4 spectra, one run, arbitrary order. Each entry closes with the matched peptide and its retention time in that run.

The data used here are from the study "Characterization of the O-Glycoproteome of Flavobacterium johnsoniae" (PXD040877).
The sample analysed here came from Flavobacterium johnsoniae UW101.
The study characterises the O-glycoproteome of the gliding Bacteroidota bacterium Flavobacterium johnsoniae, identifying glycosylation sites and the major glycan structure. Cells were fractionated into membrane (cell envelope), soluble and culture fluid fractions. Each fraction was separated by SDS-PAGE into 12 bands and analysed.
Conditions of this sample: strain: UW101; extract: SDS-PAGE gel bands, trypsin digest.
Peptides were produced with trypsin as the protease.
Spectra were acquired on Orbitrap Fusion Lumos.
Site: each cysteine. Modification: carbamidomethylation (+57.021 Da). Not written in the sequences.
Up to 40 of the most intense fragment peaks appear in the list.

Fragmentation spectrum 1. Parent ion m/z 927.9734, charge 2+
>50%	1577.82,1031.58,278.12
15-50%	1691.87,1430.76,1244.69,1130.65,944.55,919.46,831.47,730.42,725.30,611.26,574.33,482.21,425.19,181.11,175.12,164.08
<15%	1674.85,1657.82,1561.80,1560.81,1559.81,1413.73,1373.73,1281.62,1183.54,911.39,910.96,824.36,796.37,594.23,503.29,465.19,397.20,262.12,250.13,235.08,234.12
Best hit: (+26)-HNFGENVSLTGVAGGTIR (90%)
Matched peaks:
- 164.08: b1
- 175.12: y1
- 234.12: int NF-CO
- 250.13: a2
- 262.12: int NF
- 278.12: b2
- 397.20: a3
- 425.19: b3
- 465.19: b4-NH3
- 482.21: b4
- 503.29: y5
- 574.33: y6
- 594.23: b5-NH3
- 611.26: b5
- 725.30: b6
- 730.42: y8
- 796.37: a7
- 824.36: b7
- 831.47: y9
- 911.39: b8
- 919.46: parent-NH3++
- 944.55: y10
- 1031.58: y11
- 1130.65: y12
- 1244.69: y13
- 1281.62: b12
- 1373.73: y14
- 1413.73: y15-NH3
- 1430.76: y15
- 1559.81: y16-H2O
- 1560.81: y16-NH3
- 1561.80: y16-NH3 isotope
- 1577.82: y16
- 1674.85: y17-NH3
- 1691.87: y17
RT: 40.0 min

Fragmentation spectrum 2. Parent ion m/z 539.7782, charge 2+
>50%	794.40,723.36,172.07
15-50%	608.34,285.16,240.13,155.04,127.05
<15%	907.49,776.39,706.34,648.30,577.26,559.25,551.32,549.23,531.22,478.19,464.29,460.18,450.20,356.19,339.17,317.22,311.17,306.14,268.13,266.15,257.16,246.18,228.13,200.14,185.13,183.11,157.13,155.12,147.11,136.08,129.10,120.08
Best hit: GNIAN(deam)GSFAVK (99%)
Matched peaks:
- 120.08: immonium F
- 129.10: y1-H2O
- 147.11: y1
- 155.04: b2-NH3
- 157.13: int IA-CO
- 172.07: b2
- 185.13: int IA
- 200.14: int NI-CO
- 228.13: int NI
- 246.18: y2
- 257.16: a3
- 268.13: b3-NH3
- 285.16: b3
- 306.14: int SFA
- 317.22: y3
- 339.17: b4-NH3
- 356.19: b4
- 464.29: y4
- 551.32: y5
- 608.34: y6
- 706.34: y7-NH3
- 723.36: y7
- 776.39: y8-H2O
- 794.40: y8
- 907.49: y9
RT: 30.2 min

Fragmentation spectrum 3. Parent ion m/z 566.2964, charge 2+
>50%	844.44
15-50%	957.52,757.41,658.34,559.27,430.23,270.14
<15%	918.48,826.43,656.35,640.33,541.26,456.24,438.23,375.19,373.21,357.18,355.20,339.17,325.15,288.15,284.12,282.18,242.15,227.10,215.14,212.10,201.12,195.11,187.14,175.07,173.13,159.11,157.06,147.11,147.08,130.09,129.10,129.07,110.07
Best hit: SSISVVEGPEK (99%)
Matched peaks:
- 129.10: y1-H2O
- 130.09: y1-NH3
- 147.08: a2
- 147.11: y1
- 157.06: b2-H2O
- 173.13: int SI-CO
- 175.07: b2
- 201.12: int SI
- 227.10: int PE
- 270.14: b3-H2O
- 284.12: int EGP
- 288.15: b3
- 355.20: y3-H2O
- 357.18: b4-H2O
- 373.21: y3
- 375.19: b4
- 430.23: y4
- 456.24: b5-H2O
- 541.26: y5-H2O
- 559.27: y5
- 640.33: y6-H2O
- 658.34: y6
- 757.41: y7
- 826.43: y8-H2O
- 844.44: y8
- 957.52: y9
RT: 27.8 min

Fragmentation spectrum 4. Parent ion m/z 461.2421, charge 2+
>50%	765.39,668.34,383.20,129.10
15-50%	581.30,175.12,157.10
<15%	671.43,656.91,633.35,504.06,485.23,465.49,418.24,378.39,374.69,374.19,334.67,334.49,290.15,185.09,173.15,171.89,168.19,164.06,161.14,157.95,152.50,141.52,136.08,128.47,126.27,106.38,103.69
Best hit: GVPSYKDR (99%)
Matched peaks:
- 129.10: a2
- 136.08: immonium Y
- 157.10: b2
- 175.12: y1
- 185.09: int PS
- 290.15: y2
- 334.67: y5++
- 383.20: y6++
- 418.24: y3
- 581.30: y4
- 668.34: y5
- 765.39: y6
RT: 20.4 min